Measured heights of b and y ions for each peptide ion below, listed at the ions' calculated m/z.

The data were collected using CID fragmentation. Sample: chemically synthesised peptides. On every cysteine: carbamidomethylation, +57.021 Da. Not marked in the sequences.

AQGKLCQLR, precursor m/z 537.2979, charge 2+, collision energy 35
175.119;7% "y1"
200.103;14% "b2"
257.124;6% "b3"
288.203;7% "y2"
385.219;7% "b4"
393.700;1% "b7++"
409.239;17% "y6++"
416.262;13% "y3"
437.750;100% "y7++"
450.242;3% "b8++"
498.303;25% "b5"
501.779;23% "y8++"
576.292;61% "y4"
658.334;7% "b6"
689.376;100% "y5"
786.393;7% "b7"
817.471;13% "y6"
874.493;94% "y7"
899.477;11% "b8"

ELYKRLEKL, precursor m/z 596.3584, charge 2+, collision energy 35
243.134;3% "b2"
260.197;9% "y2"
466.764;7% "b7++"
475.295;21% "y7++"
502.324;3% "y4"
530.811;100% "b8++"
531.837;19% "y8++"
658.425;9% "y5"
690.393;3% "b5"
786.520;9% "y6"
803.477;3% "b6"
932.520;16% "b7"
949.583;9% "y7"

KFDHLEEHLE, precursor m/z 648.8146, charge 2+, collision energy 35
261.145;5% "y2"
391.198;9% "b3"
398.203;7% "y3"
453.719;3% "y7++"
511.233;5% "y8++"
518.746;37% "b8++"
527.246;9% "y4"
528.257;35% "b4"
575.288;100% "b9++"
584.767;53% "y9++"
641.341;8% "b5"
656.289;3% "y5"
769.373;7% "y6"
770.383;13% "b6"
899.426;8% "b7"
906.432;20% "y7"
1021.458;9% "y8"
1036.485;12% "b8"
1149.569;1% "b9"
1168.527;14% "y9"

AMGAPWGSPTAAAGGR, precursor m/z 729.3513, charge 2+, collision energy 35
260.106;3% "b3"
289.162;1% "y3"
331.143;5% "b4"
360.199;2% "y4"
428.196;3% "b5"
431.236;2% "y5"
564.283;100% "y12++"
599.802;5% "y13++"
614.276;4% "b6"
628.313;4% "y14++"
671.297;3% "b7"
693.833;3% "y15++"
700.374;19% "y8"
758.329;4% "b8"
787.406;7% "y9"
844.427;16% "y10"
1030.506;4% "y11"
1098.504;1% "b12"
1127.559;35% "y12"
1169.541;1% "b13"

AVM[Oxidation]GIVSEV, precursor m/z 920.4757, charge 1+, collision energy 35
318.148;11% "b3"
375.170;7% "b4"
433.229;1% "y4"
488.254;47% "b5"
587.322;84% "b6"
603.335;4% "y6"
674.354;26% "b7"
750.370;18% "y7"
803.397;100% "b8"